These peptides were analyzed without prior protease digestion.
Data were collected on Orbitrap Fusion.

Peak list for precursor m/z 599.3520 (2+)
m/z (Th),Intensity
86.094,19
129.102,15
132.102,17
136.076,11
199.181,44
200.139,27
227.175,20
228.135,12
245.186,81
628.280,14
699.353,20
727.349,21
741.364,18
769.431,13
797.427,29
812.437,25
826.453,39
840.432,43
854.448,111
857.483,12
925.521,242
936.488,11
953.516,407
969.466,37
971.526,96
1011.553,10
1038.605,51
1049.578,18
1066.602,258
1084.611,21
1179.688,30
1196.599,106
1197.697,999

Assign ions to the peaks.
132.102 y1+ | 245.186 y2+ | 857.483 y8+ | 971.526 y9+ | 1084.611 y10+ | 227.175 b2+ | 797.427 b7+ | 854.448 b8+ | 953.516 b9+ | 1066.602 b10+ | 936.488 b9-NH3+ | 1049.578 b10-NH3+ | 199.181 a2+ | 769.431 a7+ | 826.453 a8+ | 925.521 a9+ | 1038.605 a10+ | 1197.697 prec+

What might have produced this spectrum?
ILNDRGQGVLI
Certainty: 0.99